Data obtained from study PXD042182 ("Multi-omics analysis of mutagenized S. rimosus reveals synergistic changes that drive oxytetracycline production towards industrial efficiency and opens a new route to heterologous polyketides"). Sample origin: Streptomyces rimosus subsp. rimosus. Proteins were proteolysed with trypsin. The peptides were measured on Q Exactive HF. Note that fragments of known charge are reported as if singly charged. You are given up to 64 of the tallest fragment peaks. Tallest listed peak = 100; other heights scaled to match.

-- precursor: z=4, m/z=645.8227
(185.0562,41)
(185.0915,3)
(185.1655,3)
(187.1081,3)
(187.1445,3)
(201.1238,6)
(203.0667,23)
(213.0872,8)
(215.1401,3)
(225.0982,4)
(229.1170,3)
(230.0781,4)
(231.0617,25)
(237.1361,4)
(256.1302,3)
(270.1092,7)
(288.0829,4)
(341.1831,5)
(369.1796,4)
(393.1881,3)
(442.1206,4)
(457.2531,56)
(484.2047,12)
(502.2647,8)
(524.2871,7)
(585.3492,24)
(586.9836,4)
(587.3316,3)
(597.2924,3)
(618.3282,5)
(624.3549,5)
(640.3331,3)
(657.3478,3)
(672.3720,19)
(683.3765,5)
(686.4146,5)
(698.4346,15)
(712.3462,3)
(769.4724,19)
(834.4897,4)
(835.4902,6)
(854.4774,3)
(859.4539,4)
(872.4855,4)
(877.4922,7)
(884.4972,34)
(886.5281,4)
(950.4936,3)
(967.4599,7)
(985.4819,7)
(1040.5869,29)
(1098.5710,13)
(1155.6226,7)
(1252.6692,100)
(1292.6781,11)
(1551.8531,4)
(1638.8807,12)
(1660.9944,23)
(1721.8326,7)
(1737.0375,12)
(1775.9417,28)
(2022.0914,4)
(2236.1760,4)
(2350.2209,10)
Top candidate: DDGGDVFVHSSVLPDGVDALKPGQR (confidence 0.99)
Calculated mass: 2579.2616 Da
Mass error: +0.0 ppm
Matched intensity: 65%
Cleavages seen: 16 of 24
Protein: Cold shock-like protein CspD (cspD, A0ABY3Z2A1)
Protein positions: 21-45
Taxon: Streptomyces rimosus
Fragment annotation:
- y4, 457.2531
- y5, 585.3492
- y6, 698.4346
- y7, 769.4724
- y8, 884.4972
- y10, 1040.5869
- y11, 1155.6226
- y12, 1252.6692
- y13 2+, 683.3765
- y15, 1551.8531
- y16, 1638.8807
- y17, 1775.9417
- y19, 2022.0914
- y21, 2236.1760
- y23, 2350.2209
- b2, 231.0617
- b3, 288.0829
- y12-NH3 2+, 618.3282
- b5-H2O, 442.1206
- a2, 203.0667
- internal-PD-CO, 185.0915
- internal-SV, 187.1081
- internal-PD, 213.0872
- internal-HS, 225.0982
- internal-DGG, 230.0781
- internal-VH, 237.1361
- internal-PDG, 270.1092
- internal-PDGV, 369.1796
- internal-PDGVD, 484.2047